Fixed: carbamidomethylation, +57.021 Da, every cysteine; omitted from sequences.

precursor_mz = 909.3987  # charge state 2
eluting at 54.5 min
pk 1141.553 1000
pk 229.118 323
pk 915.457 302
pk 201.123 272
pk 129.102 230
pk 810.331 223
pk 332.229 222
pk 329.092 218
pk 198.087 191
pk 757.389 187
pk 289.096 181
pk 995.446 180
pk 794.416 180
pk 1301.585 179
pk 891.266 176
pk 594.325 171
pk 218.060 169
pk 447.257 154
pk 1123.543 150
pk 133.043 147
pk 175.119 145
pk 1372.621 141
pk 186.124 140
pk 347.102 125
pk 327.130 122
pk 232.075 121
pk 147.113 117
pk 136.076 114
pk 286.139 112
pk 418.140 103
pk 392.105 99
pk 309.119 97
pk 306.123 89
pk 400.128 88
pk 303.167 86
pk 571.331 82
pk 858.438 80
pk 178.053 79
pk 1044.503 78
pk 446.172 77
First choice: VEGCACPEGTYFDGKK (confidence 0.99)
PTMs: only the fixed ones
Calculated monoisotopic mass: 1816.7760 Da
Mass error: +3.8 ppm
Matched intensity: 75%
Interpreted peaks: y1-H2O (129.102), immonium C(cam) (133.043), immonium Y (136.076), y1 (147.113), int. GK (186.124), a2 (201.123), int. GC (218.060), b2 (229.118), int. CA (232.075), b3 (286.139), int. GCA (289.096), int. EGC-H2O (329.092), y3 (332.229), int. EGC (347.102), int. CAC (392.105), int. EGCA (418.140), b4 (446.172), y4 (447.257), y5 (594.325), y6 (757.389), y7 (858.438), y8 (915.457), y9 (1044.503), y10-H2O (1123.543), y10 (1141.553), y11 (1301.585), y12 (1372.621)

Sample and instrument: Recorded for this sample: organism: Montipora capitata; material: coral tissue and skeletal matrix. Enzyme: trypsin. Instrument and fragmentation method: Q Exactive, HCD.